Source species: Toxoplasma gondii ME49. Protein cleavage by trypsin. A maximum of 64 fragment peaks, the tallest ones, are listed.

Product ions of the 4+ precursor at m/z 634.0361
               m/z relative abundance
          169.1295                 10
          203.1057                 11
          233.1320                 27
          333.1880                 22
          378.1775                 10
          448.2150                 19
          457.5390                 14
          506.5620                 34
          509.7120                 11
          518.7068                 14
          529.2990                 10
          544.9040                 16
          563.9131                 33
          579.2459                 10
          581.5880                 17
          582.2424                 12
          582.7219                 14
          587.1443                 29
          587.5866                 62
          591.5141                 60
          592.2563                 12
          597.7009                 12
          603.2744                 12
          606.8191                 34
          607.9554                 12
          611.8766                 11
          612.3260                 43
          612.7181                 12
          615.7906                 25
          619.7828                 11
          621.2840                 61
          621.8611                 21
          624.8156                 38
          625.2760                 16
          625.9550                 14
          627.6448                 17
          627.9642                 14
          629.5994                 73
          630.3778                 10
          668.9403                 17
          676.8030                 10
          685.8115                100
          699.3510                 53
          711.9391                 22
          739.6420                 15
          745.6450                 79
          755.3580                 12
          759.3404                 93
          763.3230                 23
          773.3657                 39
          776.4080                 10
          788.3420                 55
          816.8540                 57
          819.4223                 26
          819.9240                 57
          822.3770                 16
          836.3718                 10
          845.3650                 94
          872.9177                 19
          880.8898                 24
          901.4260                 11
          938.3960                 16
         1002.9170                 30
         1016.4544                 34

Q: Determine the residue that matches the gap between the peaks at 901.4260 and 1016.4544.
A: The residue mass of aspartate (D) is 115.0269, which matches the gap of 115.0284.

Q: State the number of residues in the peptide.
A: 23 residues.

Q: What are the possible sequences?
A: GLKTEEDAGDFEGRHQEGEDSAR
Certainty: 0.99
Lower-ranked matches: none close

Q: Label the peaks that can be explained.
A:
333.1880  y3
448.2150  y4
457.5390  y12+++
506.5620  y13+++
529.2990  b5
544.9040  y14+++
563.9131  y15+++
587.5866  y16+++
619.7828  y22++++
621.2840  y11++
676.8030  y12-H2O++
685.8115  y12++
745.6450  y20+++
755.3580  b7-H2O
759.3404  y13++
763.3230  y7
773.3657  b7
788.3420  y21+++
816.8540  y14++
845.3650  y15++
880.8898  y16++
901.4260  b9
938.3960  y17++
1002.9170  y18++
1016.4544  b10